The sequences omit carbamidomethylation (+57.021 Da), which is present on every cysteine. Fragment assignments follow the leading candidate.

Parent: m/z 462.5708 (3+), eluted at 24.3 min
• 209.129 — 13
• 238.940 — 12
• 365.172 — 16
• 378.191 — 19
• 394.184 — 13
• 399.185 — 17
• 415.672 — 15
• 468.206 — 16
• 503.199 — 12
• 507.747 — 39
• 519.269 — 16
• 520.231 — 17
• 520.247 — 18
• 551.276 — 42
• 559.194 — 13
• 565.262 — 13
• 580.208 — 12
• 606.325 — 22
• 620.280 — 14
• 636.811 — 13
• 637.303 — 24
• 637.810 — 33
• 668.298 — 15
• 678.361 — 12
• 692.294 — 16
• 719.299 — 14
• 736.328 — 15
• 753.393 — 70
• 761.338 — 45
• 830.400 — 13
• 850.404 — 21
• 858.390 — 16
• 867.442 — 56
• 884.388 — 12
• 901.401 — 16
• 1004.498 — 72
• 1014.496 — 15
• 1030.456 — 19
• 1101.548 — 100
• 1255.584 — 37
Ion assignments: 606.325 y5, 753.393 y6, 867.442 y7, 1004.498 y8, 1101.548 y9, 551.276 y9++, 636.811 y11++, 519.269 b5, 1014.496 b9, 507.747 b9++, 850.404 y7-NH3, 1255.584 y11-NH3
Possible peptides:
1. IGNPHNFSFQPK | 99%
Modifications: none
Bonds covered: 7 of 11
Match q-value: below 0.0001
Protein match: Serine--tRNA ligase (serS, Q57DM2)
Location: 128-139
Observed mass: 1384.691 Da
Residues the ladder does not order: G2-N3, S8-F9, Q10-K12

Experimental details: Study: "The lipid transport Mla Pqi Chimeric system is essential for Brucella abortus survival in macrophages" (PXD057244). The sample under study is from Brucella abortus. Conditions of this sample: material: cell lysate; extract: Strep-tag affinity pull-down of MpcA (MagStrep XT beads). Cleaved with trypsin. Spectrometer: timsTOF Pro.